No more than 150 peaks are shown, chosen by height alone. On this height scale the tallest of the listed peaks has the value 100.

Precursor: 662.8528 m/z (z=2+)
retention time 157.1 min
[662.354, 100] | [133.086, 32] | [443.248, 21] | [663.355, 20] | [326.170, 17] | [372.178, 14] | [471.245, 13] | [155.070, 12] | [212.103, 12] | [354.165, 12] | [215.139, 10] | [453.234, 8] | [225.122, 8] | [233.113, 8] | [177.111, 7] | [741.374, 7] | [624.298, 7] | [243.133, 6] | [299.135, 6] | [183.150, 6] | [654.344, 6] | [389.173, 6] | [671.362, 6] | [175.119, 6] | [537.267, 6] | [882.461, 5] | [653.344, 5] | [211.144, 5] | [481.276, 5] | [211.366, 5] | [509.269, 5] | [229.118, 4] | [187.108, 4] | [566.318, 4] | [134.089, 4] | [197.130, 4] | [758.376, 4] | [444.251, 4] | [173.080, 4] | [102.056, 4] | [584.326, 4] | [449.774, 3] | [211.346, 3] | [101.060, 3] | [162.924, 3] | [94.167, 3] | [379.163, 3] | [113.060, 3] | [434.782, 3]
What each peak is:
| m/z | ion |
|---|---|
| 233.113 | y2 +DV |
| 443.248 | y4 +PL |
| 654.344 | y6 +PN |
| 741.374 | y7 +S |
| 243.133 | b2 +EL |
| 372.178 | b3 +E |
| 471.245 | b4 +V |
| 584.326 | b5 +I |
| 671.362 | b6 +S |
| 882.461 | b8 +PN |
| 225.122 | b2-H2O |
| 354.165 | b3-H2O |
| 453.234 | b4-H2O |
| 566.318 | b5-H2O |
| 653.344 | b6-H2O |
| 102.056 | a1 |
| 215.139 | a2 |
| 183.150 | internal PL-CO |
| 211.144 | internal PL |
| 212.103 | internal PN |
| 229.118 | internal EV |
| 299.135 | internal SPN |
| 326.170 | internal PLD |
| 537.267 | internal PNPLD |
| 444.251 | y4 13C |
Top candidate: ELEVISPNPLDV, probability 99%
PTMs: none; Molecular formula: C59H97N13O21; Precursor error: -0.9 ppm; Explained intensity: 45%; Backbone bonds with an ion: 7 of 11; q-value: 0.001; Organism: Stylophora pistillata; Measured neutral mass: 1323.691 Da; Specificity: one end was not made by the enzyme; Order not shown by the fragments: E1-L2, P7-N8, P9-L10, D11-V12

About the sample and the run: The sample material stems from Stylophora pistillata. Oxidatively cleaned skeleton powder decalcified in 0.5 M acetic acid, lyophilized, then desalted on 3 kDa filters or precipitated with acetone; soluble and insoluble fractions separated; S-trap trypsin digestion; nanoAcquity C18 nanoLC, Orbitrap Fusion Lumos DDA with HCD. Sample conditions: material: skeleton organic matrix; extract: water-insoluble organic matrix (ISOM). Digestion protease: trypsin. Acquisition was done on Orbitrap Fusion Lumos.